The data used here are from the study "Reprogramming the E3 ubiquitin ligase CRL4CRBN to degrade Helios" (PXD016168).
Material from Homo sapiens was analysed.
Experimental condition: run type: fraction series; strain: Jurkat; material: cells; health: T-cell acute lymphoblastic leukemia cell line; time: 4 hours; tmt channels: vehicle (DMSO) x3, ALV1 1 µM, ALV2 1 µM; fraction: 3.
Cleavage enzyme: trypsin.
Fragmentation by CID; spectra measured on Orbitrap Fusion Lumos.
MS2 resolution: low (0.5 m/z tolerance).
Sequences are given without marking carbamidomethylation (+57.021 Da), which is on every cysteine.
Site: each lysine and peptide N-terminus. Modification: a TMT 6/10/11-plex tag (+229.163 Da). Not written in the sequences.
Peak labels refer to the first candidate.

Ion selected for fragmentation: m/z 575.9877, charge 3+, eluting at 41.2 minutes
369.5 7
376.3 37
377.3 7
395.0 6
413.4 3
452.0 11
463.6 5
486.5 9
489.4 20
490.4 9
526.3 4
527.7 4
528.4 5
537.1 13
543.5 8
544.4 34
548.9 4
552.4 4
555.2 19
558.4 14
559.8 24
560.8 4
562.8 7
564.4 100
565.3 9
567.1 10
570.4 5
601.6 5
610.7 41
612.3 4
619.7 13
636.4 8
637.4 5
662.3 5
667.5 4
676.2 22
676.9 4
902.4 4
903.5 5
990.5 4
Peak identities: y1 +K 376.3; y2 +I 489.4; y3 +M(ox) 636.4; y6^2 +TST 463.6; b6 902.4; b6^2 452.0; b9^2 +STM(ox) 619.7; b10^2 +I 676.2; b7-H2O^2 486.5; b8-H2O^2 537.1; b9-H2O^2 610.7; y1+i 377.3; y2+i 490.4
Best hit: LTDNQTSTM(ox)IK
Posterior probability: 0.99
Other candidates: none found
PTMs: oxidation on M9; Formula: C67[13C]8H130N16[15N]2O25S; Calculated monoisotopic mass: 1724.9384 Da; Bond coverage: 5 of 10; Stretches of unproven order: L1-Q5, S7-T8